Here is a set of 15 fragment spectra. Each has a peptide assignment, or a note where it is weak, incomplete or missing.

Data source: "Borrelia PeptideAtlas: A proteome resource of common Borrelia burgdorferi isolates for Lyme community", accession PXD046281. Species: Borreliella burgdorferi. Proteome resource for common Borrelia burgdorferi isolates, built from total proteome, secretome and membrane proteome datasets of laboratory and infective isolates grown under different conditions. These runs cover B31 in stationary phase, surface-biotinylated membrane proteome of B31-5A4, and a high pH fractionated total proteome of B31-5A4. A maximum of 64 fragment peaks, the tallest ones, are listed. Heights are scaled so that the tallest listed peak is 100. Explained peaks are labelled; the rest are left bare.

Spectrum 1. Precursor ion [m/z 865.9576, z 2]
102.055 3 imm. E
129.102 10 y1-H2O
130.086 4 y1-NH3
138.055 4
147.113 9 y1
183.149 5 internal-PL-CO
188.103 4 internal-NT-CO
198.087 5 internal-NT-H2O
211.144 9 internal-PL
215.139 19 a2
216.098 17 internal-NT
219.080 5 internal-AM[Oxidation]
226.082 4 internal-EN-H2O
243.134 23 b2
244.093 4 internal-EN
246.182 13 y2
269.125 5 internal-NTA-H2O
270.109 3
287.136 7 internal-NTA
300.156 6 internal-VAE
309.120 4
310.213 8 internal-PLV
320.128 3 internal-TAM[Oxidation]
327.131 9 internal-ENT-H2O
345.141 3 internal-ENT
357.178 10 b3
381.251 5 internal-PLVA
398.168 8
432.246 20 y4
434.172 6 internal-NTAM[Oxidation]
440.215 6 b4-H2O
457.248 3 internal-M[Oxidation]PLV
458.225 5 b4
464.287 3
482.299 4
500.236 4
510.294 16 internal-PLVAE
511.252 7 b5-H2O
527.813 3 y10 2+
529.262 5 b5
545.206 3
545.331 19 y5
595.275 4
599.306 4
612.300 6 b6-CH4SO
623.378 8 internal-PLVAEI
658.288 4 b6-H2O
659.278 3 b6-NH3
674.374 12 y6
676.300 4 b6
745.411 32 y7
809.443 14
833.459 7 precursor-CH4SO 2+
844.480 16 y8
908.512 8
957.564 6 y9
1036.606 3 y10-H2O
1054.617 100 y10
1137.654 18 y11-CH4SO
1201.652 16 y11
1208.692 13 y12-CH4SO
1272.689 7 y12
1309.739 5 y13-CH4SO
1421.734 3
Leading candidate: LENTAM[Oxidation]PLVAEIGEVK via the M+1 peak
Est. probability: 0.99
Mods: oxidation on M6; Calculated monoisotopic mass: 1728.8968 Da; Explained intensity: 89%; Bond coverage: 13 of 15; Neutral mass: 1729.901 Da (M+1 peak)

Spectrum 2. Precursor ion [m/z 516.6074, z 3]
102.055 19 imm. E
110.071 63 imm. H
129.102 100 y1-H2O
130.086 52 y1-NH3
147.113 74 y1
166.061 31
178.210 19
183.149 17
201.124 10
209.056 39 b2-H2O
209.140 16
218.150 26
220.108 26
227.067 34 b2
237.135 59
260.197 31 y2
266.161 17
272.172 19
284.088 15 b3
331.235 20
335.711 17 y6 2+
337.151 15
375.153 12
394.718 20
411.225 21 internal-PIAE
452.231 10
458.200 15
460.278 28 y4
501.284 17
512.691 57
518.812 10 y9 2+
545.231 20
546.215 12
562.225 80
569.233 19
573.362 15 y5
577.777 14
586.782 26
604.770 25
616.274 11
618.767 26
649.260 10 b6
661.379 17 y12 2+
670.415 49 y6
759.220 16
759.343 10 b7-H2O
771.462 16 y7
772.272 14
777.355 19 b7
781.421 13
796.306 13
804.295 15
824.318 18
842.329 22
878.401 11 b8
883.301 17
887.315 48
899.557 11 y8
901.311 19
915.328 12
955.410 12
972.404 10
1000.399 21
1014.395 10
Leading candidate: [Glu->pyro-Glu]-EN[Deamidated]GVEHKTPIAEIK
Est. probability: 0.99
Mods: cyclisation to pyroglutamate on the N-terminus and deamidation on N2; Calculated monoisotopic mass: 1546.7991 Da; Explained intensity: 42%; Bond coverage: 10 of 13; Neutral mass: 1546.800 Da

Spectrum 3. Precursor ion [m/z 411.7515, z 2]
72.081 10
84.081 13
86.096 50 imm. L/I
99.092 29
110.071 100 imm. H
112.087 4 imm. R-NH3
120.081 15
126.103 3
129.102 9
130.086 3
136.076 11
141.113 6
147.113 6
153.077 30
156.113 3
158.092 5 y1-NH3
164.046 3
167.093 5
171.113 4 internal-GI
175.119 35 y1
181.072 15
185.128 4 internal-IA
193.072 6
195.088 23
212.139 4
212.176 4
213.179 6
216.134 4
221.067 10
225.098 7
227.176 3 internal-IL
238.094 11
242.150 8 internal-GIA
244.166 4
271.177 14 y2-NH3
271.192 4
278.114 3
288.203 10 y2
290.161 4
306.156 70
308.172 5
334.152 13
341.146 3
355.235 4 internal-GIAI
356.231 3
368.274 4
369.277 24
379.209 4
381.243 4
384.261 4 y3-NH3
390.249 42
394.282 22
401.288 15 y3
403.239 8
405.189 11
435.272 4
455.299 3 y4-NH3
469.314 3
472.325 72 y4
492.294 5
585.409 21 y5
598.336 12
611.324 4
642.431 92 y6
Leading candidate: [Acetyl]-HGIAILR via the M+1 peak
Est. probability: 0.90
Mods: acetylation on the N-terminus; Calculated monoisotopic mass: 820.4919 Da; Explained intensity: 48%; Bond coverage: 6 of 6; Neutral mass: 821.488 Da (M+1 peak)

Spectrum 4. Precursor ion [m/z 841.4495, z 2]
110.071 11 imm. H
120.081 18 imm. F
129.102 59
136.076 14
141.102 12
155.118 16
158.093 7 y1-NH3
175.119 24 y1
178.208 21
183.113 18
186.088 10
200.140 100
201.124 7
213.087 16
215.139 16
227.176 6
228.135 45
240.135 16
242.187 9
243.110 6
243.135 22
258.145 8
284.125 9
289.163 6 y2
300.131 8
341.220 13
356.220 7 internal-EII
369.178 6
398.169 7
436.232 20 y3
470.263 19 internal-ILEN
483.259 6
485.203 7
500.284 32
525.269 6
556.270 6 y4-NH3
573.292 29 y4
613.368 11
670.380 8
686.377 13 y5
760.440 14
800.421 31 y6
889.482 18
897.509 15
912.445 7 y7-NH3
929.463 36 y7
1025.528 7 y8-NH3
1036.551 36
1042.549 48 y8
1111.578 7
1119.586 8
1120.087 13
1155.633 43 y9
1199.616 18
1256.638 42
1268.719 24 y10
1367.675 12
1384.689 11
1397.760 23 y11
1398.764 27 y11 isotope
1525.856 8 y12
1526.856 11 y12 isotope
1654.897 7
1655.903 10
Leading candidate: [Acetyl]-E[Glu->pyro-Glu]KEIILENLHFNR via the M+3 peak
Est. probability: 0.99
Mods: acetylation on the N-terminus and cyclisation to pyroglutamate on E1; Calculated monoisotopic mass: 1677.8839 Da; Explained intensity: 37%; Bond coverage: 12 of 12; Neutral mass: 1680.884 Da (M+3 peak)

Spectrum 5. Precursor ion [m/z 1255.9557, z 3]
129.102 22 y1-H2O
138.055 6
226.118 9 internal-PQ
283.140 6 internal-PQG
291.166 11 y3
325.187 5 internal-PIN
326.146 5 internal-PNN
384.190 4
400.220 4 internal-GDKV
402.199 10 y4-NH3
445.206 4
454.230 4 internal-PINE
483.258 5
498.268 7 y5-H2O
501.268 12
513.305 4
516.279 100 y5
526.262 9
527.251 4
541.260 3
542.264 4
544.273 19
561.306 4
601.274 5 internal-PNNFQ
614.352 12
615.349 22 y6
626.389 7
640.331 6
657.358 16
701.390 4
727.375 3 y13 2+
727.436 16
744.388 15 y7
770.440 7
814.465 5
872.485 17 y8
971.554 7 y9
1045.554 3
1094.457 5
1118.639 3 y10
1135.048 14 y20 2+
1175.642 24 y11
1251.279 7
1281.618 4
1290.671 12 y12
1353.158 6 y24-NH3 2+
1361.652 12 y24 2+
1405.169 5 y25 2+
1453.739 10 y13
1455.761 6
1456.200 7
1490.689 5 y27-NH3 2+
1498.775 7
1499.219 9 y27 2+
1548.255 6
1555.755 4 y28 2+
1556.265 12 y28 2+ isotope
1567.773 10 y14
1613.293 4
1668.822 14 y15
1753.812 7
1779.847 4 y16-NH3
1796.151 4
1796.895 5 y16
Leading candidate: [Acetyl]-TGDKVIISTSPINEPNNFQTNYDGFVKEVPQGSK
Est. probability: 0.99
Mods: acetylation on the N-terminus; Calculated monoisotopic mass: 3764.8533 Da; Explained intensity: 66%; Bond coverage: 18 of 33; Neutral mass: 3764.845 Da

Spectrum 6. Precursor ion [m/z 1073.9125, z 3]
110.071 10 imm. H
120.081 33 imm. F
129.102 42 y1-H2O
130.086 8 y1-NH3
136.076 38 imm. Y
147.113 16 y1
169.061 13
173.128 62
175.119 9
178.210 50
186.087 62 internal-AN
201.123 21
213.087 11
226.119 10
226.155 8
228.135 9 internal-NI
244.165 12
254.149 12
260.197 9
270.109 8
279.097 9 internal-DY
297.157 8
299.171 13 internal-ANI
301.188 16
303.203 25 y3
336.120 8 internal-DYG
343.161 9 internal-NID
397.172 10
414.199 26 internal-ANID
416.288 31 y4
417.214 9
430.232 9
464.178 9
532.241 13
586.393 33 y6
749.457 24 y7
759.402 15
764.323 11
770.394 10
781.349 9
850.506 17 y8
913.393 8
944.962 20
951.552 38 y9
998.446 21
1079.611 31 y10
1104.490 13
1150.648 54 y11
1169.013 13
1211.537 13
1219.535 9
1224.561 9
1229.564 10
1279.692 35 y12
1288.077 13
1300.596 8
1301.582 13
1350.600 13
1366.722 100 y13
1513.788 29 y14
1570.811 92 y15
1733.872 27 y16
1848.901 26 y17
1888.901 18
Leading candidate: [Acetyl]-GRVPLHTLRANIDYGFSEAQTTYGIIGVK via the M+1 peak
Est. probability: 0.95
Mods: acetylation on the N-terminus; Calculated monoisotopic mass: 3217.6884 Da; Explained intensity: 62%; Bond coverage: 15 of 28; Neutral mass: 3218.716 Da (M+1 peak)

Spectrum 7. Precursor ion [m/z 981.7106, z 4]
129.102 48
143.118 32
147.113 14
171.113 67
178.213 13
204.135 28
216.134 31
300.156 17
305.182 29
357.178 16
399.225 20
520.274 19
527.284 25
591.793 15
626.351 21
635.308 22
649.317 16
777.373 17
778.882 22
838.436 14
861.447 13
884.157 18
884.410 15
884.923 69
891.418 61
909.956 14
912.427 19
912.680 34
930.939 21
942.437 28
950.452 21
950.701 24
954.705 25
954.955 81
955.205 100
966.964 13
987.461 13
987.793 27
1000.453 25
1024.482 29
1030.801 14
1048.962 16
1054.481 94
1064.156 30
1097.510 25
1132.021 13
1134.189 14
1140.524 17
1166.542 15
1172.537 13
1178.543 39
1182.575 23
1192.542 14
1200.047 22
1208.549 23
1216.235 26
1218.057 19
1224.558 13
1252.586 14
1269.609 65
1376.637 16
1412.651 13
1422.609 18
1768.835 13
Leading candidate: no peptide assigned
Neutral mass: 3922.813 Da

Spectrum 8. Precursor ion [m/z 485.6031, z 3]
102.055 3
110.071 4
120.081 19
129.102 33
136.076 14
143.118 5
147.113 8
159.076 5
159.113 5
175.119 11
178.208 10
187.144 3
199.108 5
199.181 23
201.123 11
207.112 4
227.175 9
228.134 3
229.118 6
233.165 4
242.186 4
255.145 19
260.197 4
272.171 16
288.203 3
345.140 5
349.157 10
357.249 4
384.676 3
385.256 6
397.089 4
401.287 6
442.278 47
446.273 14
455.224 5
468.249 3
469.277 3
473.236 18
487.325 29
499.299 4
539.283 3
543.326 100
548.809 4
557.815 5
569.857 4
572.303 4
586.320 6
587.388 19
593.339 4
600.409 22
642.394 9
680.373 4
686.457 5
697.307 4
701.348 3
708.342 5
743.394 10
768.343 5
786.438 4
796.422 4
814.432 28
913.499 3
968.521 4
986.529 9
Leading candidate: unassigned
Neutral mass: 1453.787 Da

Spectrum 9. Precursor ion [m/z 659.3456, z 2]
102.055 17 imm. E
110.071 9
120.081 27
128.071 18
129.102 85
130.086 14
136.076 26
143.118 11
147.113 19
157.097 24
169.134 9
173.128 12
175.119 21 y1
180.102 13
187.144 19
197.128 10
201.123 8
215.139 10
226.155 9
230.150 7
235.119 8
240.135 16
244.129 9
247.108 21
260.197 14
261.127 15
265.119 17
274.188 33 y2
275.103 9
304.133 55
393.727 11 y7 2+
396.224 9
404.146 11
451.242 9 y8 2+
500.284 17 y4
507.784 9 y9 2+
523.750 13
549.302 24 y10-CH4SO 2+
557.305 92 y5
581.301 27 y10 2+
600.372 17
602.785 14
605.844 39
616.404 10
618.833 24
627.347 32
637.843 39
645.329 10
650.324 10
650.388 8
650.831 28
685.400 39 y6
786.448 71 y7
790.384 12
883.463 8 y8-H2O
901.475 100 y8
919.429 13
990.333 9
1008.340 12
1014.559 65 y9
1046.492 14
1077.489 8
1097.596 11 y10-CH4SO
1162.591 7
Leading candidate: [Acetyl]-LM[Oxidation]IDTKGPEVR via the M+1 peak
Est. probability: 0.90
Mods: acetylation on the N-terminus and oxidation on M2; Calculated monoisotopic mass: 1315.6806 Da; Explained intensity: 40%; Bond coverage: 9 of 10; Neutral mass: 1316.677 Da (M+1 peak)

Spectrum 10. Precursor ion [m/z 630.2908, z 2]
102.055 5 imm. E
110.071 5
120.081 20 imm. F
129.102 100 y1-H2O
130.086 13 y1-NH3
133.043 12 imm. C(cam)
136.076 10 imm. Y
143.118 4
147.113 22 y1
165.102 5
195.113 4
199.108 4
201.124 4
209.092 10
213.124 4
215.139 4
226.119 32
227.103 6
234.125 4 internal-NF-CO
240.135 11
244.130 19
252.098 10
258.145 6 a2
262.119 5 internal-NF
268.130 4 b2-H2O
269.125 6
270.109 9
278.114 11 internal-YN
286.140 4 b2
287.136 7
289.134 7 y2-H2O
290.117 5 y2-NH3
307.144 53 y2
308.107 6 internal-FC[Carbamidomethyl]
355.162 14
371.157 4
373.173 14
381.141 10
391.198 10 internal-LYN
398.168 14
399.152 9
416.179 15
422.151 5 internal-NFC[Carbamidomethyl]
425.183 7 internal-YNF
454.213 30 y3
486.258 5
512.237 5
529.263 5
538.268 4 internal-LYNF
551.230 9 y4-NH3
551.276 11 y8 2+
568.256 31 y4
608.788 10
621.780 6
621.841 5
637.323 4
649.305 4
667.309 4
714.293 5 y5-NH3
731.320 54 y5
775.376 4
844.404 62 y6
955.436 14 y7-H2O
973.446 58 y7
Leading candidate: [Acetyl]-DKELYNFC[Carbamidomethyl]K via the M+1 peak
Est. probability: 0.90
Mods: acetylation on the N-terminus and carbamidomethylation on C8; Calculated monoisotopic mass: 1257.5700 Da; Explained intensity: 68%; Bond coverage: 8 of 8; Neutral mass: 1258.567 Da (M+1 peak)

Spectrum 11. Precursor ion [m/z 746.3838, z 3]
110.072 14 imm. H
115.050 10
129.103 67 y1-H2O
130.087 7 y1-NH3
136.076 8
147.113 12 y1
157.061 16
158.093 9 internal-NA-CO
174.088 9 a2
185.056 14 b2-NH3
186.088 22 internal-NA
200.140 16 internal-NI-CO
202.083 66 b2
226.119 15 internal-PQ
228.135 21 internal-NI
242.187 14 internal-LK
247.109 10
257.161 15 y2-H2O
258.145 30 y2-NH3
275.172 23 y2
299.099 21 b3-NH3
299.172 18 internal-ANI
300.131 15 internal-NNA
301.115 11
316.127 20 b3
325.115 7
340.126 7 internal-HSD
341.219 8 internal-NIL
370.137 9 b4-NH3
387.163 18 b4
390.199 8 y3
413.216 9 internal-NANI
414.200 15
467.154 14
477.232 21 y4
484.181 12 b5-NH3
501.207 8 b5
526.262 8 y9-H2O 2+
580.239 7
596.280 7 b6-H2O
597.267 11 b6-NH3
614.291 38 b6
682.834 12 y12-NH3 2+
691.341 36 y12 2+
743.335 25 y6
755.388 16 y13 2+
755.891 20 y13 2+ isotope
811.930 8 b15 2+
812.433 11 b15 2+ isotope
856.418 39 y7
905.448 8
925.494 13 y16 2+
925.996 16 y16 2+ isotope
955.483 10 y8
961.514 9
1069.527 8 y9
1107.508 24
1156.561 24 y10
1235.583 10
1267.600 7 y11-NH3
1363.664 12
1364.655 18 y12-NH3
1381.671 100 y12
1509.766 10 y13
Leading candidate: SNNANILKPQSNVLEHSDQK via the M+1 peak
Est. probability: 0.90
Mods: none; Calculated monoisotopic mass: 2235.1244 Da; Explained intensity: 86%; Bond coverage: 17 of 19; Neutral mass: 2236.130 Da (M+1 peak)

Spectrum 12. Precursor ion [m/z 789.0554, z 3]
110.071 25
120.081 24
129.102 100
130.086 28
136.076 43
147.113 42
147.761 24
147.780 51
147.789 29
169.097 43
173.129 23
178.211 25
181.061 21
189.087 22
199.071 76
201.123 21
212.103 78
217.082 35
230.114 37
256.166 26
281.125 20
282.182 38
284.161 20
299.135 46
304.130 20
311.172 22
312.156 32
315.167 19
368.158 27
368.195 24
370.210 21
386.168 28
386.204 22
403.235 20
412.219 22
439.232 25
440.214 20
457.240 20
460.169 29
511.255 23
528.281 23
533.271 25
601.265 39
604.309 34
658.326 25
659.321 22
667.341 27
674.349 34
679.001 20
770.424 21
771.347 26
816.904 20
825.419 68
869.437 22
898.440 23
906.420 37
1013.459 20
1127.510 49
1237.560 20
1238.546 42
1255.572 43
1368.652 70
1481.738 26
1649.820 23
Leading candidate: unknown
Neutral mass: 2364.144 Da

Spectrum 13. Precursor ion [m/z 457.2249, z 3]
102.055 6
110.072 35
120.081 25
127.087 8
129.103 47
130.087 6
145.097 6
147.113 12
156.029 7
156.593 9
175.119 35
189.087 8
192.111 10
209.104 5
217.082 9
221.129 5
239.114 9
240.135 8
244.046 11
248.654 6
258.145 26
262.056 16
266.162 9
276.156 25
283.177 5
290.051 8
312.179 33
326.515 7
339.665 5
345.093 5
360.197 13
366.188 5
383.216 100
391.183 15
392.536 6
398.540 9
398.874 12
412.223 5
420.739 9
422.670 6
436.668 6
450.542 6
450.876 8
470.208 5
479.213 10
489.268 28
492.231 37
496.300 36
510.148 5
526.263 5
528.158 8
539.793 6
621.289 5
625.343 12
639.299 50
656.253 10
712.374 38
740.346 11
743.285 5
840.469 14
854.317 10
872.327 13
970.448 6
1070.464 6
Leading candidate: no confident match
Neutral mass: 1368.653 Da

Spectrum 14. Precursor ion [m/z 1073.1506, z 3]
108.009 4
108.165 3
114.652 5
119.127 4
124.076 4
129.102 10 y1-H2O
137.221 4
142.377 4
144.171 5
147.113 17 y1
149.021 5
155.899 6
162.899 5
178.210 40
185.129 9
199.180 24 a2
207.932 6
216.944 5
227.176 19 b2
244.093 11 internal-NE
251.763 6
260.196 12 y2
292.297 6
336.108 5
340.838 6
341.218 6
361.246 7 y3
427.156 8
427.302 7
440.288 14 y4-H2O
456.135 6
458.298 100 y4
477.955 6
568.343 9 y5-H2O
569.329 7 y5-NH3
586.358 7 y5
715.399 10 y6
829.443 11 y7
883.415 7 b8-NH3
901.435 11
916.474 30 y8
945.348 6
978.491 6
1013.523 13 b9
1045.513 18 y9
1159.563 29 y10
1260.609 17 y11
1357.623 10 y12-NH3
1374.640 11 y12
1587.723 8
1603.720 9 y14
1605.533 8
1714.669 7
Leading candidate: IITTNNENIDNNEEN[Deamidated]NNTNESNEQPTLK
Est. probability: 0.25
Alternative assignments: IITTNNENIDNNEENN[Deamidated]NTNESNEQPTLK, 0.20; IITTNNENIDNN[Deamidated]EENNNTNESNEQPTLK, 0.15; IITTNNEN[Deamidated]IDNNEENNNTNESNEQPTLK, 0.10
The site of the modification is ambiguous.
Neutral mass: 3216.430 Da

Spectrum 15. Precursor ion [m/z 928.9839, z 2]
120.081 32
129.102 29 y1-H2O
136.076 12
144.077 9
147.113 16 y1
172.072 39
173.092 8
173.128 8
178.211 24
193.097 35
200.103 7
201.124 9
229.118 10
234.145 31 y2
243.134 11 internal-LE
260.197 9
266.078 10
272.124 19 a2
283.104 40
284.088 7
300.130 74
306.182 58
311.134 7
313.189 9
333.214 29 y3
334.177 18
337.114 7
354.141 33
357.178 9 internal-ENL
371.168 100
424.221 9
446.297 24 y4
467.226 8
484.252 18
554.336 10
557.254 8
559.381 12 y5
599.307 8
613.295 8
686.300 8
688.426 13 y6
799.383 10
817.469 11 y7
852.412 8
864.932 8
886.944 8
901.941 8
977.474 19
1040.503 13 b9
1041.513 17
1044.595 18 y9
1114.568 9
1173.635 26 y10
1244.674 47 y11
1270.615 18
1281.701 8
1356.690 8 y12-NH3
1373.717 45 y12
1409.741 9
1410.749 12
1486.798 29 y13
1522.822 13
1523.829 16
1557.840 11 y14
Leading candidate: [Acetyl]-QQ[Deamidated]ALEAENLEELIVSK
Est. probability: 0.55
Alternative assignments: [Acetyl]-Q[Deamidated]QALEAENLEELIVSK, 0.35
Neutral mass: 1855.953 Da